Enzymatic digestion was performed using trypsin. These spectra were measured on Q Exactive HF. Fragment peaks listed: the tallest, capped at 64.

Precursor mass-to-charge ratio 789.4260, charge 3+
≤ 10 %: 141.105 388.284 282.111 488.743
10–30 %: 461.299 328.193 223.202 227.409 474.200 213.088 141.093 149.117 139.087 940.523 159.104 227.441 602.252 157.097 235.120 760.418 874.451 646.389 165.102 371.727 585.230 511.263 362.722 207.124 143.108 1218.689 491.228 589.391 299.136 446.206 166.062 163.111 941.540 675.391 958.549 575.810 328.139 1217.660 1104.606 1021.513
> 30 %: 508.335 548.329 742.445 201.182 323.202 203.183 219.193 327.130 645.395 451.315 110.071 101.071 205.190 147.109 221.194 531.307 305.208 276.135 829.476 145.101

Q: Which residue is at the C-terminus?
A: K (lysine).

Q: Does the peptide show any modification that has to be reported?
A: Yes, it is modified: an iTRAQ 8-plex tag on K2 and an iTRAQ 8-plex tag on K15.

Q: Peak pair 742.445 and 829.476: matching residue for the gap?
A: Taking the difference yields 87.031, in agreement with serine (S), residue mass 87.032.

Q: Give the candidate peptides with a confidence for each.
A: DK[iTRAQ8plex]PDNFQLFQSPHGK[iTRAQ8plex]
Chance of being right: 99%

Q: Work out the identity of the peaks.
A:
- immonium Q, 101.07
- immonium H, 110.07
- whole tag, 305.21
- internal-PDN, 327.13
- y4 2+, 371.73
- y1, 451.32
- y2, 508.34
- b6 2+, 511.26
- b2-NH3, 531.31
- b2, 548.33
- internal-PDNFQ, 602.25
- y4, 742.45
- b4, 760.42
- y5, 829.48
- b5, 874.45
- b6, 1021.51
- y7, 1104.61

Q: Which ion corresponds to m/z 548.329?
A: m/z 548.329 is labelled b2, which refers to the first 2 residues (DK), charge 1+.

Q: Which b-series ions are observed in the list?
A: b2, b4, b5 and b6.

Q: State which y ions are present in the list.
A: y1, y2, y4, y5 and y7.